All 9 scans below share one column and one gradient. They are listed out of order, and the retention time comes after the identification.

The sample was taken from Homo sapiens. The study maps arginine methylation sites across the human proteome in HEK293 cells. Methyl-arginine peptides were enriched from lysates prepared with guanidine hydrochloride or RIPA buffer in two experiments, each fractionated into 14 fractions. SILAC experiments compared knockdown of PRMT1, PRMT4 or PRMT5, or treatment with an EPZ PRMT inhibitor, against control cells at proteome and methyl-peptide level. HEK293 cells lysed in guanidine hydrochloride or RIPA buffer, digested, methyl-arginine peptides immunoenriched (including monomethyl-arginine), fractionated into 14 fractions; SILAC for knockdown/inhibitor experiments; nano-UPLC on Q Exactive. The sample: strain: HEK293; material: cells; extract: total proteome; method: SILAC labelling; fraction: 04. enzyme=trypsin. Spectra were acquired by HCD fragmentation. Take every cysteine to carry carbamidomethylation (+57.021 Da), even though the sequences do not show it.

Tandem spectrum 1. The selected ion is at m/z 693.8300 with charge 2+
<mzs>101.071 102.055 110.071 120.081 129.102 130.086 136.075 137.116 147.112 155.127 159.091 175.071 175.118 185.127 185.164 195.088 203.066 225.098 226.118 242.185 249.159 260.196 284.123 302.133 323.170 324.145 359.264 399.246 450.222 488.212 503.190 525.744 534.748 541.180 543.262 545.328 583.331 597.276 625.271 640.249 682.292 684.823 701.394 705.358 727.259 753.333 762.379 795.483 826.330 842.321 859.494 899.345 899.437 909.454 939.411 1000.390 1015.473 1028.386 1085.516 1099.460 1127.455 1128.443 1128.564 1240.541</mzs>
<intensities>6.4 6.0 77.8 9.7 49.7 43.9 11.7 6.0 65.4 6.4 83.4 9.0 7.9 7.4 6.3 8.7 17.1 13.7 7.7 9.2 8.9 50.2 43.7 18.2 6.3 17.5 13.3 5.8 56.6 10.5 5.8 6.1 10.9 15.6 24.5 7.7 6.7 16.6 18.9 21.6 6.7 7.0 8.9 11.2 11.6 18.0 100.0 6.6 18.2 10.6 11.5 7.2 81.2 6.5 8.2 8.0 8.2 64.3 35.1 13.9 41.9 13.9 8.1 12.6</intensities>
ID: DSVWHGCGEVLK (confidence 90%)
Labelled peaks: 102.055 = imm(E); 110.071 = imm(H); 129.102 = y1-H2O+; 130.086 = y1-NH3+; 147.112 = y1+; 159.091 = imm(W); 175.071 = a2+; 195.088 = int. HG; 203.066 = b2+; 242.185 = y2-H2O+; 260.196 = y2+; 284.123 = b3-H2O+; 302.133 = b3+; 324.145 = int. WH; 359.264 = y3+; 450.222 = y8++; 488.212 = b4+; 534.748 = y9-NH3++; 543.262 = y9++; 545.328 = y5+; 597.276 = a5+; 625.271 = b5+; 682.292 = b6+; 684.823 = parent-H2O++; 705.358 = y6+; 762.379 = y7+; 842.321 = b7+; 899.345 = b8+; 899.437 = y8+; 1000.390 = a9+; 1028.386 = b9+; 1085.516 = y9+; 1099.460 = a10+; 1127.455 = b10+; 1240.541 = b11+
RT: 34.6 min

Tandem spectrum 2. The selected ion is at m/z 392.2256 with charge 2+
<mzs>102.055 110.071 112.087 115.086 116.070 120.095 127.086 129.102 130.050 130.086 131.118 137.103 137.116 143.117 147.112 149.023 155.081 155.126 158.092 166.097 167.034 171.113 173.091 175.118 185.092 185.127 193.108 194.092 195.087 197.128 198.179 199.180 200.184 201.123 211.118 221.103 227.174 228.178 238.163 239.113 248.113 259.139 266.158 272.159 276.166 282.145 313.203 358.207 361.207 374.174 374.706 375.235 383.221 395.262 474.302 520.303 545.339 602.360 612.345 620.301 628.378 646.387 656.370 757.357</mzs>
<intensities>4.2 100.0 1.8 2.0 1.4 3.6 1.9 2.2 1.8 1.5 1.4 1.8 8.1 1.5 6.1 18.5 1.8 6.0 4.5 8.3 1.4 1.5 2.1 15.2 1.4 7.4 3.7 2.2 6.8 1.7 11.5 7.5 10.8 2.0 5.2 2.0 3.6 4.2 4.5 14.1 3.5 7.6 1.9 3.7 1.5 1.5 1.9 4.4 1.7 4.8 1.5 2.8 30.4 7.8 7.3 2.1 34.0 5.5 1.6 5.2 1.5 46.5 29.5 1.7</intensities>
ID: HTAVVTR (confidence 99%)
Labelled peaks: 110.071 = imm(H); 112.087 = imm(R-NH3); 143.117 = int. AV-CO; 155.081 = int. TA-H2O; 158.092 = y1-NH3+; 171.113 = int. AV; 173.091 = int. TA; 175.118 = y1+; 201.123 = int. VT; 211.118 = a2+; 221.103 = b2-H2O+; 239.113 = b2+; 259.139 = y2-NH3+; 272.159 = int. TAV; 276.166 = y2+; 358.207 = y3-NH3+; 375.235 = y3+; 383.221 = parent-H2O++; 474.302 = y4+; 545.339 = y5+; 628.378 = y6-H2O+; 646.387 = y6+
RT: 1.1 min

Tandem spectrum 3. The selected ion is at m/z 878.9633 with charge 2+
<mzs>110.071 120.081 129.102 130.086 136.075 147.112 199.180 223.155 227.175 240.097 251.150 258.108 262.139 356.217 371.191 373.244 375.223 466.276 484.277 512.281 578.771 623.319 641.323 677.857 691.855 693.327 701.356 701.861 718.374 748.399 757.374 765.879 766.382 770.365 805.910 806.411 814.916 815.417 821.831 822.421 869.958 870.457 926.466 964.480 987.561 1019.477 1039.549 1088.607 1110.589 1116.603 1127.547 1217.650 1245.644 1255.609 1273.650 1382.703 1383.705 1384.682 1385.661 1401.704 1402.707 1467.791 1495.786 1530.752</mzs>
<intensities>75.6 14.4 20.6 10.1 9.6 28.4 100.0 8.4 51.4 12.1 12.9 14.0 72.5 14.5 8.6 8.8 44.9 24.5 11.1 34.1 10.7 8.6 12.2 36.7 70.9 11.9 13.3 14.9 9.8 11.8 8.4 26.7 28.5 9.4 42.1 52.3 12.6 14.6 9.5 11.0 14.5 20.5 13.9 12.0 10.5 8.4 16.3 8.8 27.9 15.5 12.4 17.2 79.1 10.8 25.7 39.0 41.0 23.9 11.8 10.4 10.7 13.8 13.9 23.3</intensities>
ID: LIEQYALREEHIDK (confidence 99%)
Labelled peaks: 110.071 = imm(H); 129.102 = y1-H2O+; 130.086 = y1-NH3+; 136.075 = imm(Y); 147.112 = y1+; 199.180 = a2+; 223.155 = int. HI-CO; 227.175 = b2+; 240.097 = int. EQ-H2O; 251.150 = int. HI; 258.108 = int. EQ; 262.139 = y2+; 356.217 = b3+; 371.191 = int. IEQ; 375.223 = y3+; 484.277 = b4+; 512.281 = y4+; 641.323 = y5+; 691.855 = b11++; 701.356 = y11++; 701.861 = y11++ iso1; 718.374 = b6+; 748.399 = b12++; 765.879 = y12++; 766.382 = y12++ iso1; 770.365 = y6+; 805.910 = b13++; 806.411 = b13++ iso1; 822.421 = y13++; 869.958 = parent-H2O++; 870.457 = parent-NH3++; 926.466 = y7+; 987.561 = b8+; 1039.549 = y8+; 1088.607 = a9+; 1110.589 = y9+; 1116.603 = b9+; 1217.650 = a10+; 1245.644 = b10+; 1273.650 = y10+; 1382.703 = b11+; 1383.705 = y11-H2O+; 1384.682 = y11-NH3+; 1401.704 = y11+; 1402.707 = y11+ iso1; 1467.791 = a12+; 1495.786 = b12+; 1530.752 = y12+
RT: 34.6 min

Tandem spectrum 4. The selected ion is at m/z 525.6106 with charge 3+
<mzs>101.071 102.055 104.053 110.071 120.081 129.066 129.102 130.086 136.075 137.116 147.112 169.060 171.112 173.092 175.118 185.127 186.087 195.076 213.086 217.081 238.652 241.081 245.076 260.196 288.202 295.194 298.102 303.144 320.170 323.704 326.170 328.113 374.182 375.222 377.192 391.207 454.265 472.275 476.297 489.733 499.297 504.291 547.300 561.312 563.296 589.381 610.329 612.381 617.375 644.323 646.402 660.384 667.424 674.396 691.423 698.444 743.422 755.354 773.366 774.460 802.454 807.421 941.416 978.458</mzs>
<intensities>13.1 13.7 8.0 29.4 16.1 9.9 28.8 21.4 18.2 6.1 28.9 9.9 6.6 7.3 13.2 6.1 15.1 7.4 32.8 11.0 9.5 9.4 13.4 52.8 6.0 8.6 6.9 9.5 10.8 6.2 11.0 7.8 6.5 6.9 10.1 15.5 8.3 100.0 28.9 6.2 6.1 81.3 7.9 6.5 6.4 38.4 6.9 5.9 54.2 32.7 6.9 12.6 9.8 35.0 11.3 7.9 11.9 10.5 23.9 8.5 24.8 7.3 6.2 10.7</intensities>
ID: YRALIGQEGDPDLK (confidence 99%)
Labelled peaks: 101.071 = imm(Q); 102.055 = imm(E); 129.102 = y1-H2O+; 130.086 = y1-NH3+; 136.075 = imm(Y); 147.112 = y1+; 171.112 = int. IG; 185.127 = int. AL; 186.087 = int. GQ; 213.086 = int. DP; 260.196 = y2+; 303.144 = b2-NH3+; 320.170 = b2+; 326.170 = int. PDL; 328.113 = int. DPD; 374.182 = b3-NH3+; 375.222 = y3+; 391.207 = b3+; 454.265 = y4-H2O+; 472.275 = y4+; 476.297 = a4+; 504.291 = b4+; 589.381 = a5+; 617.375 = b5+; 644.323 = y6+; 646.402 = a6+; 674.396 = b6+; 755.354 = y7-H2O+; 773.366 = y7+; 774.460 = a7+; 802.454 = b7+; 941.416 = y9-NH3+
RT: 34.0 min

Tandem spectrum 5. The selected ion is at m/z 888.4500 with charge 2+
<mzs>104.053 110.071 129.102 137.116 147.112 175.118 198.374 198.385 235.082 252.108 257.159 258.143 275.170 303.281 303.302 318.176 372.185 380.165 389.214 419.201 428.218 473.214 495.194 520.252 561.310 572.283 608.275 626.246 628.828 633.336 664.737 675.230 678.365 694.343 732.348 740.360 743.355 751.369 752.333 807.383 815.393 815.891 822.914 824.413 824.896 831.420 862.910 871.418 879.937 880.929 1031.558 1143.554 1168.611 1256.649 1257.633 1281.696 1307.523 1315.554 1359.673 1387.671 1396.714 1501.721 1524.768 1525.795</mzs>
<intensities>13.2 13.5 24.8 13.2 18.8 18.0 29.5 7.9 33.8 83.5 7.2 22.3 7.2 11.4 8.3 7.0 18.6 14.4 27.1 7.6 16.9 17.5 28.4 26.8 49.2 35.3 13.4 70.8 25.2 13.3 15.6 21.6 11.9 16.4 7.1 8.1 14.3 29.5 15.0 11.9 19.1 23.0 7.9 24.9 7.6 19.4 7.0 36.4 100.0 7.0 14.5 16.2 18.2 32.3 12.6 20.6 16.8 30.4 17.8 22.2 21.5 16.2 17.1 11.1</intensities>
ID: NHQDLHRELLMNQK (confidence 99%)
Labelled peaks: 104.053 = imm(M); 110.071 = imm(H); 129.102 = y1-H2O+; 147.112 = y1+; 235.082 = b2-NH3+; 252.108 = b2+; 257.159 = y2-H2O+; 258.143 = y2-NH3+; 275.170 = y2+; 372.185 = y3-NH3+; 380.165 = b3+; 389.214 = y3+; 495.194 = b4+; 520.252 = y4+; 572.283 = b9++; 608.275 = b5+; 628.828 = b10++; 633.336 = y5+; 694.343 = b11++; 751.369 = b12++; 815.393 = b13++; 815.891 = b13++ iso1; 822.914 = y13-NH3++; 831.420 = y13++; 879.937 = parent-NH3++; 1031.558 = y8+; 1143.554 = b9+; 1168.611 = y9+; 1256.649 = b10+; 1281.696 = y10+; 1387.671 = b11+; 1396.714 = y11+; 1501.721 = b12+; 1524.768 = y12+
RT: 18.7 min

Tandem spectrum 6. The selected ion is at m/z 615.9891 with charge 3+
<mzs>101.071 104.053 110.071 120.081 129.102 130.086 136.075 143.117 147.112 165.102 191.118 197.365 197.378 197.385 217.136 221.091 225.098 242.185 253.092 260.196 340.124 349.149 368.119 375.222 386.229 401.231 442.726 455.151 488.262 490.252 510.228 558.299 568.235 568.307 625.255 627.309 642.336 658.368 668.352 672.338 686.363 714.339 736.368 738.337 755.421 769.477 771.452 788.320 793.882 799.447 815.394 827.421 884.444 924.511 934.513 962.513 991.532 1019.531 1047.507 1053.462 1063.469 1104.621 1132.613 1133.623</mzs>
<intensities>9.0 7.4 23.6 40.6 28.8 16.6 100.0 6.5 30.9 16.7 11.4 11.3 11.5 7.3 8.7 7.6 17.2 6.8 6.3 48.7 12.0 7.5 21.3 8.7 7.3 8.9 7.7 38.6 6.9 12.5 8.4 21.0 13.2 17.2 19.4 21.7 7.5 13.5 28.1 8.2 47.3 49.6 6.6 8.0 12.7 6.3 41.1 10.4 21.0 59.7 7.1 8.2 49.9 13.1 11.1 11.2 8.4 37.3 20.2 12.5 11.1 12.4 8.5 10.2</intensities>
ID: MLRSPTLYGISHDDLK (confidence 99%)
Labelled peaks: 104.053 = imm(M); 110.071 = imm(H); 129.102 = y1-H2O+; 130.086 = y1-NH3+; 136.075 = imm(Y); 147.112 = y1+; 217.136 = a2+; 221.091 = int. YG; 225.098 = int. SH; 242.185 = y2-H2O+; 253.092 = int. HD; 260.196 = y2+; 340.124 = int. SHD; 368.119 = int. HDD; 375.222 = y3+; 401.231 = b3+; 442.726 = y8++; 455.151 = int. SHDD; 488.262 = b4+; 490.252 = y4+; 558.299 = b10-NH3++; 627.309 = y5+; 658.368 = a6+; 668.352 = b6-H2O+; 686.363 = b6+; 714.339 = y6+; 736.368 = b13++; 771.452 = a7+; 793.882 = b14++; 799.447 = b7+; 827.421 = y7+; 884.444 = y8+; 934.513 = a8+; 962.513 = b8+; 991.532 = a9+; 1019.531 = b9+; 1047.507 = y9+; 1104.621 = a10+; 1132.613 = b10+; 1133.623 = b10+ iso1
RT: 41.4 min

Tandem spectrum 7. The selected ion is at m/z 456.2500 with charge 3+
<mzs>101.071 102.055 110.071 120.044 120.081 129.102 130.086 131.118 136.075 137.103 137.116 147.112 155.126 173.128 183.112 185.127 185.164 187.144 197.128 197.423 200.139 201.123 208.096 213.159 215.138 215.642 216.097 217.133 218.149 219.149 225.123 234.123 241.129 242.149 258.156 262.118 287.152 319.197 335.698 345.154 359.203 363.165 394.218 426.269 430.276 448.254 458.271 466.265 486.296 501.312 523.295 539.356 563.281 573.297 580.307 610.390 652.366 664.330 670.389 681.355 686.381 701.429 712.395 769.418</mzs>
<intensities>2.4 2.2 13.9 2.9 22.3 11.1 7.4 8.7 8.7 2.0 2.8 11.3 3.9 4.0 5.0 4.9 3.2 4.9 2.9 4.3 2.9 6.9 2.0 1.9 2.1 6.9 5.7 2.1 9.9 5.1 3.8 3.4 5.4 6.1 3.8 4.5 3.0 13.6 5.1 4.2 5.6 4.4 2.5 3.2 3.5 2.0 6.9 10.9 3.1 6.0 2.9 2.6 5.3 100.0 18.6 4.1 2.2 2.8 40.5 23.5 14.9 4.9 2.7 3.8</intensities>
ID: TRTVDITNFTAK (confidence 99%)
Labelled peaks: 120.081 = imm(F); 129.102 = y1-H2O+; 130.086 = y1-NH3+; 147.112 = y1+; 187.144 = int. IT-CO; 197.128 = int. IT-H2O; 200.139 = y2-H2O+; 201.123 = y2-NH3+; 215.138 = int. IT; 216.097 = int. TN; 218.149 = y2+; 225.123 = y4-NH3++; 234.123 = int. NF-CO; 241.129 = b2-NH3+; 258.156 = b2+; 262.118 = int. NF; 287.152 = b5++; 319.197 = y3+; 345.154 = int. TNF-H2O; 359.203 = b3+; 363.165 = int. TNF; 394.218 = b7++; 430.276 = a4+; 448.254 = y4-H2O+; 458.271 = b4+; 466.265 = y4+; 563.281 = y5-NH3+; 573.297 = b5+; 580.307 = y5+; 664.330 = y6-NH3+; 681.355 = y6+; 686.381 = b6+; 769.418 = b7-H2O+
RT: 33.8 min

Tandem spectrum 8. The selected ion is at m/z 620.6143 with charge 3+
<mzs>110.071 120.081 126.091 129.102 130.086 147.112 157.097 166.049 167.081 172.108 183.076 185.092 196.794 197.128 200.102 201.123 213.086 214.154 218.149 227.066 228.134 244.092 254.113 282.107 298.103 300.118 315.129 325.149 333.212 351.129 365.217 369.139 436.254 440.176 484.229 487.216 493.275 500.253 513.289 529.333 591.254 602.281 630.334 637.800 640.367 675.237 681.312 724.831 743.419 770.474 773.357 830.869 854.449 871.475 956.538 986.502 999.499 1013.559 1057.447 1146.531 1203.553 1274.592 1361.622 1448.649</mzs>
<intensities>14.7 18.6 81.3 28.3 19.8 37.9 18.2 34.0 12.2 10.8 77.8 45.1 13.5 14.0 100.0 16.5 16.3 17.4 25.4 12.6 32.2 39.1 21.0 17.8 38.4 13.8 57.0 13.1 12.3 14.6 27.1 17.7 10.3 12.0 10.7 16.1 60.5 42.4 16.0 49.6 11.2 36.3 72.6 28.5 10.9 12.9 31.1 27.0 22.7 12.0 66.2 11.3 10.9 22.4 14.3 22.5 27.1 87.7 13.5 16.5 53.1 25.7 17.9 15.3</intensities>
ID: AQDPSSAGCDQIHGAFAK (confidence 99%)
Labelled peaks: 110.071 = imm(H); 120.081 = imm(F); 129.102 = y1-H2O+; 130.086 = y1-NH3+; 147.112 = y1+; 157.097 = int. PS-CO; 167.081 = int. PS-H2O; 172.108 = a2+; 183.076 = b2-NH3+; 185.092 = int. PS; 200.102 = b2+; 201.123 = y2-NH3+; 213.086 = int. DP; 218.149 = y2+; 244.092 = int. QD; 282.107 = int. DPS-H2O; 298.103 = b3-NH3+; 300.118 = int. DPS; 315.129 = b3+; 365.217 = y3+; 436.254 = y4+; 493.275 = y5+; 602.281 = y11++; 630.334 = y6+; 637.800 = y12++; 681.312 = y13++; 724.831 = y14++; 743.419 = y7+; 773.357 = y15++; 830.869 = y16++; 854.449 = y8-NH3+; 871.475 = y8+; 986.502 = y9+; 1146.531 = y10+; 1203.553 = y11+; 1274.592 = y12+; 1361.622 = y13+; 1448.649 = y14+
RT: 28.3 min

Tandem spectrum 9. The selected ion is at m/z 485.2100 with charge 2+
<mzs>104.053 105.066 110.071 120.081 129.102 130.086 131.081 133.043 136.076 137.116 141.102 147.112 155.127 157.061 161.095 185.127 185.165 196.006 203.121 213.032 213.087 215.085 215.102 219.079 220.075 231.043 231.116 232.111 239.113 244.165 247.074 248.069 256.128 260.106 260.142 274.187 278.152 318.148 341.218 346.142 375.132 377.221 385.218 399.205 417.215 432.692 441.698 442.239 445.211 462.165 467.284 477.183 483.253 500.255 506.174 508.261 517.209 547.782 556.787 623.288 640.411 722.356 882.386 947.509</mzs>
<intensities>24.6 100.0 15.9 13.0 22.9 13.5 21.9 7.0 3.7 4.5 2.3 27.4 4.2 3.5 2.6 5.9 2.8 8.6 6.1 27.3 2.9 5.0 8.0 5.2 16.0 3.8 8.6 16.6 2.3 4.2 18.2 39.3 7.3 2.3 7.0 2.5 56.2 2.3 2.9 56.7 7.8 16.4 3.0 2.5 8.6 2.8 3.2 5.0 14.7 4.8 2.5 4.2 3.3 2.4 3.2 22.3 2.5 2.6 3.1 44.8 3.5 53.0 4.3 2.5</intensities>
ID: SCVDMVMK (confidence 90%)
Labelled peaks: 104.053 = imm(M); 129.102 = y1-H2O+; 130.086 = y1-NH3+; 133.043 = imm(C(cam)); 147.112 = y1+; 203.121 = int. MV-CO; 215.102 = int. VD; 219.079 = int. DM-CO; 220.075 = a2+; 231.116 = int. MV; 232.111 = int. CV-CO; 247.074 = int. DM; 248.069 = b2+; 260.106 = int. CV; 260.142 = y2-H2O+; 278.152 = y2+; 346.142 = int. VDM; 375.132 = int. CVD; 377.221 = y3+; 432.692 = y7-H2O++; 441.698 = y7++; 445.211 = int. VDMV; 462.165 = b4+; 477.183 = int. DMVM; 506.174 = int. CVDM; 508.261 = y4+; 623.288 = y5+; 722.356 = y6+; 882.386 = y7+
RT: 26.8 min